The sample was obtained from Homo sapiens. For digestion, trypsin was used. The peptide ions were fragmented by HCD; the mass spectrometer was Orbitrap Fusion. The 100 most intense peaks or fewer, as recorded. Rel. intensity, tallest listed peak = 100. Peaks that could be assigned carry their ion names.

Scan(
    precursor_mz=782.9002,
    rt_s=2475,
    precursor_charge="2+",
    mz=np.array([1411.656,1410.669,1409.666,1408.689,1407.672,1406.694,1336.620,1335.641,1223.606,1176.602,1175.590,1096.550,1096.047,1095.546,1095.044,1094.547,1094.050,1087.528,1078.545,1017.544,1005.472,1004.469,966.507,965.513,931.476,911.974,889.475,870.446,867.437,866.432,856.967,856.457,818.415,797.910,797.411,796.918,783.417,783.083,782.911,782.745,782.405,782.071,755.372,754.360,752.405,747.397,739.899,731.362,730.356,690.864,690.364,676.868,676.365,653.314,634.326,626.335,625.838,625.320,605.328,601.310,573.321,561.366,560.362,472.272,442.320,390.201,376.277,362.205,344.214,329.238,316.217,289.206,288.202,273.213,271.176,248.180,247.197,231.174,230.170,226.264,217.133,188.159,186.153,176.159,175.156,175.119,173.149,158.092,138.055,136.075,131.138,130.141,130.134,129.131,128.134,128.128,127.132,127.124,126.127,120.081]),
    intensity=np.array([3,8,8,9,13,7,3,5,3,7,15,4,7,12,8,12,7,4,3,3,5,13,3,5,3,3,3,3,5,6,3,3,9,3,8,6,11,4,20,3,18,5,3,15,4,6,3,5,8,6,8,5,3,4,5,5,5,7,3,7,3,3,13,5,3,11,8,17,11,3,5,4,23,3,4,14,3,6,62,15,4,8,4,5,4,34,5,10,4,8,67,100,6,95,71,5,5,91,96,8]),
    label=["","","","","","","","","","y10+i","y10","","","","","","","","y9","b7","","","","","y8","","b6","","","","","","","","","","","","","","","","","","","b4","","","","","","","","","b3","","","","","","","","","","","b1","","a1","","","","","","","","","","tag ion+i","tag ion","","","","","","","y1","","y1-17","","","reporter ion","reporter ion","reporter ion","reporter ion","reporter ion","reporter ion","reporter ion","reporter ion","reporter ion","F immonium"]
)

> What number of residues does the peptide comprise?
Residues: 11.

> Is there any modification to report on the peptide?
Yes: a TMT 6/10/11-plex tag on the N-terminus and carbamidomethylation on C1.

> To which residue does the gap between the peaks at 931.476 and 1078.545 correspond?
Gap: 147.069 | Match: phenylalanine (F) | Residue mass: 147.068

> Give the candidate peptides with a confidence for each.
(tmt)-C(cam)PFLAAQMNQR
Match probability: 99%

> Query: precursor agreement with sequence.
Calculated m/z: 782.8999; error: +0.4 ppm.

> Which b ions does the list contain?
b1, b3, b4, b6 and b7.

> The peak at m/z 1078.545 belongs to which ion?
m/z 1078.545: y9, the last 9 residues (FLAAQMNQR), charge 1+.